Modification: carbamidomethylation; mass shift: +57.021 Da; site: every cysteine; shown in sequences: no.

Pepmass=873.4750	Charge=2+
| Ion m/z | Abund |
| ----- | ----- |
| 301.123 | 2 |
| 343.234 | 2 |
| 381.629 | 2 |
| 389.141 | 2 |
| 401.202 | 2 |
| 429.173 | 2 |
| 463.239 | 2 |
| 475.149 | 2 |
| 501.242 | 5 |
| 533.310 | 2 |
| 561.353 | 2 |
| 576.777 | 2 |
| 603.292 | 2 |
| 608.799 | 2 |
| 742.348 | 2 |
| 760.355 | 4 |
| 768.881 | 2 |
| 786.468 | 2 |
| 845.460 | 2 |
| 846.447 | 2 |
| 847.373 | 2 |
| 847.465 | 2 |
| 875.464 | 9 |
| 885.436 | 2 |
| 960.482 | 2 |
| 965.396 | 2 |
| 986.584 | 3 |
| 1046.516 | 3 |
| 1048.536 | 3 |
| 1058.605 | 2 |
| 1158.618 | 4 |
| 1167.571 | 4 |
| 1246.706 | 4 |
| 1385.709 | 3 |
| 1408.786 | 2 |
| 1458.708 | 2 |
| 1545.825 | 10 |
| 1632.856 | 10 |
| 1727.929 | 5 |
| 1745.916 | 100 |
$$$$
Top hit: LSHYTSALSVVSSAVPK [confident, 99%]
Elemental formula: C78H128N20O25
Monoisotopic mass: 1744.9359 Da
Explained intensity: 23%
Cleavages seen: 8 of 16
From protein: GPI inositol-deacylase (Pgap1, Q3UUQ7)
Location: 259-275
Taxon: Mus musculus
Observed mass: 1744.935 Da
Order taken from the database: T5-A7, L8-S9, S12-A14, V15-K17
Explained peaks:
343.234	y3 +VPK
786.468	y8
986.584	y10 +LS
1408.786	y14
1545.825	y15 +H
1632.856	y16 +S
501.242	b4
760.355	b7 +TSA
960.482	b9 +LS
1158.618	b11 +VV
742.348	b7-18
1385.709	b14-18

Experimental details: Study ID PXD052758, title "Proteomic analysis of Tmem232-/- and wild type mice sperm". Organism: Mus musculus. Recorded for this sample: material: sperm from caudal epididymis; time: 8 weeks old; multiplexed genotypes: Tmem232 knockout and wild type. Peptides were produced with trypsin as the protease. Tandem mass spectra were obtained on timsTOF Pro. Peaks come from MaxQuant's processed lists, in which most multiply charged fragments are given as 1+.